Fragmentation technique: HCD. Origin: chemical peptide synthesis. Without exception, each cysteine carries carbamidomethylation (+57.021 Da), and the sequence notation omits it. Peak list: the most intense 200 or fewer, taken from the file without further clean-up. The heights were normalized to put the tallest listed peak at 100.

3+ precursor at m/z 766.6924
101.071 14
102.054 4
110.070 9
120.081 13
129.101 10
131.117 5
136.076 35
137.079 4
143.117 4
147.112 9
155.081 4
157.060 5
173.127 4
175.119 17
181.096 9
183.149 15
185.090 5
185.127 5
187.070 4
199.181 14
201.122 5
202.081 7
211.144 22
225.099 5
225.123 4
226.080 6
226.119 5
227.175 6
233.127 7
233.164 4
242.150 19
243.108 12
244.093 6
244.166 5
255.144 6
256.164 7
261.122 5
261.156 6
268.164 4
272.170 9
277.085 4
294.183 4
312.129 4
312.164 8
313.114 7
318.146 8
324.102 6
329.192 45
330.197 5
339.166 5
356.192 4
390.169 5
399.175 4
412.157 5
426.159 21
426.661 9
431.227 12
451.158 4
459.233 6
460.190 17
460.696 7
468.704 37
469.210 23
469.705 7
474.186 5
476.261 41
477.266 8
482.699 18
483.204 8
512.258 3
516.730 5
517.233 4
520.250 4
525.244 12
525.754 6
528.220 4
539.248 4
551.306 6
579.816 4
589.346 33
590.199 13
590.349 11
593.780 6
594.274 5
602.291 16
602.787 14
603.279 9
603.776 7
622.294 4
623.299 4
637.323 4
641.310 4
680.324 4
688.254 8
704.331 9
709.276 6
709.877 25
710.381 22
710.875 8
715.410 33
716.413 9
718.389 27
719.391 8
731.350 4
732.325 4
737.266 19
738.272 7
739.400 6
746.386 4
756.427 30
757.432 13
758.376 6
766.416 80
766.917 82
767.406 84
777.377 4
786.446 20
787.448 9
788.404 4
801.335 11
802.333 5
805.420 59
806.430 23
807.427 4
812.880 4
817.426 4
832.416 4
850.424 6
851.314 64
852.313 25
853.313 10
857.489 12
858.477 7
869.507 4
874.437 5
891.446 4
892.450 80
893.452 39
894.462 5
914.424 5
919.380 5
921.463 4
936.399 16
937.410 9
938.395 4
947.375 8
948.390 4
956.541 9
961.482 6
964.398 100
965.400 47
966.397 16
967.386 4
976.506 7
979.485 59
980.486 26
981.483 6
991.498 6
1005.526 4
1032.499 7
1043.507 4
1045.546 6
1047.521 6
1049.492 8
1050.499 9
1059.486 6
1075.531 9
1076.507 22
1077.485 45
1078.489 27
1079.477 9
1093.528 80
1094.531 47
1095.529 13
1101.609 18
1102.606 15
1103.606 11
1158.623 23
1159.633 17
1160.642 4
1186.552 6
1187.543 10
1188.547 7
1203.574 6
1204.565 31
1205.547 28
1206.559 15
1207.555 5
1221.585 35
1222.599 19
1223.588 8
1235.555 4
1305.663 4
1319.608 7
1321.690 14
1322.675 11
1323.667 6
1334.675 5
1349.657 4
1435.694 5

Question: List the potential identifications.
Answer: YCEHFNILQNSSSELFGPR
Confidence: firm, 99%

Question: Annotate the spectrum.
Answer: 101.071 -> imm. Q; 102.054 -> imm. E; 110.070 -> imm. H; 120.081 -> imm. F; 136.076 -> imm. Y; 137.079 -> imm. Y iso1; 155.081 -> internal GP; 175.119 -> y1+; 199.181 -> internal IL-CO; 202.081 -> internal NS; 227.175 -> internal IL; 242.150 -> internal LQ; 243.108 -> internal QN; 255.144 -> y2-NH3+; 272.170 -> y2+; 312.164 -> y3-NH3+; 324.102 -> b2+; 329.192 -> y3+; 330.197 -> y3+ iso1; 356.192 -> internal LQN; 399.175 -> internal HFN; 426.159 -> b6++; 426.661 -> b6++ iso1; 459.233 -> y4-NH3+; 474.186 -> b7-NH3++; 476.261 -> y4+; 477.266 -> y4+ iso1; 482.699 -> b7++; 483.204 -> b7++ iso1; 512.258 -> internal HFNI; 528.220 -> internal EHFN; 539.248 -> b8++; 589.346 -> y5+; 590.199 -> b4+; 590.349 -> y5+ iso1; 594.274 -> b9-H2O++; 602.291 -> y11-H2O++; 603.279 -> b9++; 603.776 -> b9++ iso1; 709.276 -> a5+; 718.389 -> y6+; 719.391 -> y6+ iso1; 737.266 -> b5+; 738.272 -> b5+ iso1; 788.404 -> y7-NH3+; 805.420 -> y7+; 806.430 -> y7+ iso1; 807.427 -> y7+ iso2; 851.314 -> b6+; 852.313 -> b6+ iso1; 853.313 -> b6+ iso2; 874.437 -> y8-H2O+; 892.450 -> y8+; 893.452 -> y8+ iso1; 894.462 -> y8+ iso2; 936.399 -> a7+; 937.410 -> a7+ iso1; 947.375 -> b7-NH3+; 961.482 -> y9-H2O+; 964.398 -> b7+; 965.400 -> b7+ iso1; 966.397 -> b7+ iso2; 979.485 -> y9+; 980.486 -> y9+ iso1; 981.483 -> y9+ iso2; 1049.492 -> a8+; 1050.499 -> a8+ iso1; 1059.486 -> b8-H2O+; 1075.531 -> y10-H2O+; 1076.507 -> y10-NH3+; 1077.485 -> b8+; 1078.489 -> b8+ iso1; 1093.528 -> y10+; 1094.531 -> y10+ iso1; 1095.529 -> y10+ iso2; 1187.543 -> b9-H2O+; 1188.547 -> b9-H2O+ iso1; 1203.574 -> y11-H2O+; 1204.565 -> y11-NH3+; 1205.547 -> b9+; 1206.559 -> b9+ iso1; 1207.555 -> b9+ iso2; 1221.585 -> y11+; 1334.675 -> y12+

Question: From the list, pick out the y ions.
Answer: y1, y2, y3, y4, y5, y6, y7, y8, y9, y10, y11 and y12.

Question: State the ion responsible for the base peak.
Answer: It is b7+ at m/z 964.398: the first 7 residues (YCEHFNI), charge 1+.

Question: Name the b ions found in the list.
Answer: b2, b4, b5, b6, b7, b8 and b9.

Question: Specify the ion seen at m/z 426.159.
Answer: For m/z 426.159, the assignment is b6++: the first 6 residues (YCEHFN), charge 2+.